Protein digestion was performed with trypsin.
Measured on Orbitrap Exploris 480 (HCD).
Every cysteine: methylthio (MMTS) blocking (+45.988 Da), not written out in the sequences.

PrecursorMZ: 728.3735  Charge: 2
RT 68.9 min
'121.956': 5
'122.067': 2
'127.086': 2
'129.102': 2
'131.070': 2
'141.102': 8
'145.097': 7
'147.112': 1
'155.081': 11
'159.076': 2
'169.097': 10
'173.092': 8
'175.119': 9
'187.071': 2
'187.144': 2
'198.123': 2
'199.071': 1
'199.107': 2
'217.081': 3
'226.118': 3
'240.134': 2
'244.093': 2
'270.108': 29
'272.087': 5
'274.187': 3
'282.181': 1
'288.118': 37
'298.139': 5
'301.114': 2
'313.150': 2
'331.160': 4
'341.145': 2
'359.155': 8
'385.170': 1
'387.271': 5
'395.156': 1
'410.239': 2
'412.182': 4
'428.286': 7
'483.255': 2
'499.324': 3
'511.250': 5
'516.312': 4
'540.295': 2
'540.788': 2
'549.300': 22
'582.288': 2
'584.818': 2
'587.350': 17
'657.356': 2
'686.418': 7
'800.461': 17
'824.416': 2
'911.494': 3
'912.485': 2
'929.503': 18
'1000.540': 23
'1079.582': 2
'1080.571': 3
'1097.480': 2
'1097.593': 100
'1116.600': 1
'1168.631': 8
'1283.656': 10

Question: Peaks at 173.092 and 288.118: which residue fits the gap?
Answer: The two peaks differ by 115.026; this matches aspartate (D), residue mass 115.027.

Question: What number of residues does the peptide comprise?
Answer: Length: 14 residues.

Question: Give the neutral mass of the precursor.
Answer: It is 1454.732 Da, since (m/z − 1.00728) × 2 gives that value.

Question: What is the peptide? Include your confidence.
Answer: {"ATDAPAENVAEIVR": "secure"}

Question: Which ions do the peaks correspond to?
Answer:
m/z 141.102: internal-AP-CO
m/z 145.097: a2
m/z 155.081: b2-H2O
m/z 159.076: internal-DA-CO
m/z 169.097: internal-AP
m/z 173.092: b2
m/z 175.119: y1
m/z 187.071: internal-DA
m/z 199.071: internal-TD-H2O
m/z 217.081: internal-TD
m/z 240.134: internal-APA
m/z 244.093: internal-EN
m/z 270.108: b3-H2O
m/z 274.187: y2
m/z 288.118: b3
m/z 298.139: internal-PAE
m/z 331.160: a4
m/z 341.145: b4-H2O
m/z 359.155: b4
m/z 385.170: internal-TDAP
m/z 387.271: y3
m/z 412.182: internal-PAEN
m/z 511.250: internal-PAENV
m/z 516.312: y4
m/z 540.295: y10-H2O++
m/z 540.788: y10-NH3++
m/z 549.300: y10++
m/z 582.288: internal-PAENVA
m/z 584.818: y11++
m/z 587.350: y5
m/z 686.418: y6
m/z 800.461: y7
m/z 911.494: y8-H2O
m/z 912.485: y8-NH3
m/z 929.503: y8
m/z 1000.540: y9
m/z 1079.582: y10-H2O
m/z 1080.571: y10-NH3
m/z 1097.593: y10
m/z 1168.631: y11
m/z 1283.656: y12

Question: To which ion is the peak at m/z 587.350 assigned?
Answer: Ion y5 is the peak at m/z 587.350: the last 5 residues (AEIVR), charge 1+.

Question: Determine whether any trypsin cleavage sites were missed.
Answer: No.

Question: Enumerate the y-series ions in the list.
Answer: y1, y2, y3, y4, y5, y6, y7, y8, y9, y10, y11 and y12.

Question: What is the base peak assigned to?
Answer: m/z 1097.593, ion y10, the last 10 residues (PAENVAEIVR), charge 1+.